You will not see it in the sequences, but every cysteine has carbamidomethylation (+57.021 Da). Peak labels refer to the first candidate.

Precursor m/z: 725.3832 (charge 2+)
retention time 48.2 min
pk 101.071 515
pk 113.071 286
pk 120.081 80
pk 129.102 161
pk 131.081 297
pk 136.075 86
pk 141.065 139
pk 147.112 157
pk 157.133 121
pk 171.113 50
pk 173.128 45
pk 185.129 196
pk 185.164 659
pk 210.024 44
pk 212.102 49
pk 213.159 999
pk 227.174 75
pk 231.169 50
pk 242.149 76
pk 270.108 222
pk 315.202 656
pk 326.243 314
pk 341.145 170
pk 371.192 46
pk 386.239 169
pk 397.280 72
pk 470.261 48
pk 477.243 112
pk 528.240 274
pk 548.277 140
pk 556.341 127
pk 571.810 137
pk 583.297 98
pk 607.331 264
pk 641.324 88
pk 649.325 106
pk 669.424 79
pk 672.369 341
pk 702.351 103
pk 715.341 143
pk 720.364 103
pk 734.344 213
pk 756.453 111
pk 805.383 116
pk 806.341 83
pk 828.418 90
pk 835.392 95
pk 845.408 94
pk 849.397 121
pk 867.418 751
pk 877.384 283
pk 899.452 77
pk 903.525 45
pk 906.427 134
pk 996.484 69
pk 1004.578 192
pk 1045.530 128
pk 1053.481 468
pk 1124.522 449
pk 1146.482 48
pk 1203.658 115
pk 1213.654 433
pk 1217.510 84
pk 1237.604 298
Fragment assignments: 157.133 is int LA-CO, 185.129 is int LA, 185.164 is a2, 213.159 is b2, 227.174 is int LL, 242.149 is int LAG, 326.243 is b3, 371.192 is int LAGE, 397.280 is b4, 477.243 is int PELH, 528.240 is y5, 607.331 is b12-H2O²⁺, 641.324 is y6, 649.325 is int PELHAT, 867.418 is y8, 1053.481 is y10, 1124.522 is y11, 1213.654 is b12-H2O, 1237.604 is y12
Top hit: VLLAGEPELHATAE (high)
Monoisotopic mass: 1448.7511 Da; Precursor error: +0.5 ppm; Cleavages seen: 6 of 13; Taxon: Amycolatopsis mediterranei; Termini: one end was not made by the enzyme

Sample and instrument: Sample species: Amycolatopsis mediterranei S699. Recorded for this sample: material: cells. Digestion of the proteins employed trypsin. Measurements were performed with Q Exactive as the instrument.